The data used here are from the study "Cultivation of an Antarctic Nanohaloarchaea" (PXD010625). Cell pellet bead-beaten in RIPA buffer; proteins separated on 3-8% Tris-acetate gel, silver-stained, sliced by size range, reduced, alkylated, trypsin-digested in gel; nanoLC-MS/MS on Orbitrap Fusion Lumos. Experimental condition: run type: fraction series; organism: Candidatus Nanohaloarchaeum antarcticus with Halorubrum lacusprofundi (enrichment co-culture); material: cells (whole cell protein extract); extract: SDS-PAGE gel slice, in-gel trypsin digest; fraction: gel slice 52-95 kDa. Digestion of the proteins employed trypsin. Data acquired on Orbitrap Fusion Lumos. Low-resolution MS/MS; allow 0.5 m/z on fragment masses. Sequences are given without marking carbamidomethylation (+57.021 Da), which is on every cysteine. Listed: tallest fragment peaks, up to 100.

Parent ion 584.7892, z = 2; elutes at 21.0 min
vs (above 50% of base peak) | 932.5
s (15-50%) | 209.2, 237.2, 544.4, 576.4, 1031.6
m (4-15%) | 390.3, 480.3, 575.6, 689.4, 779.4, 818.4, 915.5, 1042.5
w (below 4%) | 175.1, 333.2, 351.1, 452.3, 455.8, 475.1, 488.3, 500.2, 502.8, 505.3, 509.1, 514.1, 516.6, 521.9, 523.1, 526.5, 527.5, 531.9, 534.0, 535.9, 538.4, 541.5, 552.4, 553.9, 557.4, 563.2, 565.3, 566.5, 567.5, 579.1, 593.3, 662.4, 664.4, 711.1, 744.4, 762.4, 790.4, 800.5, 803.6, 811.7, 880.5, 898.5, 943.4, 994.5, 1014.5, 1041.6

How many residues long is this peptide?
Number of residues: 10.

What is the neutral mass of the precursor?
Result 1167.564 Da; calc: (m/z − 1.00728) × 2.

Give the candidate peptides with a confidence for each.
HVNELADTNR
Match confidence: 99%
Next best: none

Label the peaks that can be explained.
{"209.2": "a2", "237.2": "b2", "333.2": "b3-H2O", "390.3": "y3", "480.3": "b4", "505.3": "y4", "575.6": "precursor-H2O++", "593.3": "b5", "664.4": "b6", "689.4": "y6", "762.4": "b7-NH3", "779.4": "b7", "818.4": "y7", "915.5": "y8-NH3", "932.5": "y8", "1031.6": "y9"}